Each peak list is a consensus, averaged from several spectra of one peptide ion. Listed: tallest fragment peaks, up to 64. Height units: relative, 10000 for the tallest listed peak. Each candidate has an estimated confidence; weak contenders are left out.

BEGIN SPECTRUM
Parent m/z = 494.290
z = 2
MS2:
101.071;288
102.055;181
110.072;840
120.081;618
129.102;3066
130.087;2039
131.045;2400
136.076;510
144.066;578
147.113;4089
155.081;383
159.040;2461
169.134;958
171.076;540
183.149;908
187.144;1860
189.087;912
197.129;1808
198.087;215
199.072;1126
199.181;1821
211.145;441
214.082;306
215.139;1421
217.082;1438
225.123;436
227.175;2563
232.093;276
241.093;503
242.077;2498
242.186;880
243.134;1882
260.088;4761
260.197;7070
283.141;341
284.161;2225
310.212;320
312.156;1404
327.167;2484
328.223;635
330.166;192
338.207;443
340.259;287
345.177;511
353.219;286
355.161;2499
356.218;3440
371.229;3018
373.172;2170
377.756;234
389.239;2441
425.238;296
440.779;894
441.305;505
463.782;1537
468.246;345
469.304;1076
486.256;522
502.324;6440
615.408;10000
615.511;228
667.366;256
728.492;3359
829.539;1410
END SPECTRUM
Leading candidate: (carb)-DTLLLELK (secure, 99%)
Chemical formula: C44H78N10O15 | Monoisotopic mass: 986.5648 Da | Share of listed intensity explained: 79%
Ions assigned:
ion	m/z
y(1)	147.113
y(2)	260.197
y(3)	389.239
y(4)	502.324
y(5)	615.408
y(6)	728.492
y(7)	829.539
b(1)	159.040
b(2)	260.088
b(3)	373.172
b(4)	486.256
y(1)-H2O	129.102
y(1)-NH3	130.087
y(2)-H2O	242.186
y(3)-H2O	371.229
b(2)-H2O	242.077
b(3)-H2O	355.161
b(4)-H2O	468.246
a(1)	131.045
a(2)	232.093
a(3)	345.177
internal TL-CO	187.144
internal TL-H2O	197.129
internal LL-CO	199.181
internal TL	215.139
internal LE-H2O	225.123
internal LL	227.175
internal LE	243.134
internal TLL-H2O	310.212
internal TLL	328.223
internal LLE-H2O	338.207
internal LLL	340.259
internal LLE	356.218
internal TLLL	441.305
internal LLLE	469.304
imm E	102.055

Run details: The material is from Escherichia coli. Precursor fragmentation: HCD.